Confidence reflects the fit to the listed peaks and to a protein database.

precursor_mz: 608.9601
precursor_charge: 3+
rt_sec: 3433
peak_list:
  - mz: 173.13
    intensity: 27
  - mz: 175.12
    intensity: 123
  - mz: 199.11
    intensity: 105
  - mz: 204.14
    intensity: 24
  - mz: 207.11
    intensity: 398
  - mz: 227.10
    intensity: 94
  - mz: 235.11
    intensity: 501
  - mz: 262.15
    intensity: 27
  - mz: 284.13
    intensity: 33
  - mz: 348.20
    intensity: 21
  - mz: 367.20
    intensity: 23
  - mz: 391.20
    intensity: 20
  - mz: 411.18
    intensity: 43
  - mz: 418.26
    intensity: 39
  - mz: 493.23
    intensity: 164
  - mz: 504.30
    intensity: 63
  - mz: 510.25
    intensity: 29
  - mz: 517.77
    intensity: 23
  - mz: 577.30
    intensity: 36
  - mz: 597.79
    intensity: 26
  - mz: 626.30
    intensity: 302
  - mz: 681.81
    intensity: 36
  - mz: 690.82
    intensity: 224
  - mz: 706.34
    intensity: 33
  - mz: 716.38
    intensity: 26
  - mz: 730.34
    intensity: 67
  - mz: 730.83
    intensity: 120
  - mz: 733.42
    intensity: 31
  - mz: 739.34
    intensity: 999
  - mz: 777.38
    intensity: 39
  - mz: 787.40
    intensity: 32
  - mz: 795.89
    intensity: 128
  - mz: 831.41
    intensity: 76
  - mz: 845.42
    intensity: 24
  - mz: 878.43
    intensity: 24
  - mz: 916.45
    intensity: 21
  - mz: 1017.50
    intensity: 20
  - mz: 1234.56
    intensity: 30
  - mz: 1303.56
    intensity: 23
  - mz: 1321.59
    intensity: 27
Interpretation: unassigned
Precursor neutral mass: 1823.858 Da

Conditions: Taxonomy: Bombyx mori. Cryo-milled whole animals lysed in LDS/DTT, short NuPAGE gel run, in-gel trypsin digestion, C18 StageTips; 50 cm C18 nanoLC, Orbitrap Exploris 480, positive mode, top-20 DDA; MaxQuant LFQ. Sample details: material: whole animal; time: egg, freshly laid (white); stage: egg. The protease here was trypsin. Instrument used: Orbitrap Exploris 480. Fragmentation used: HCD.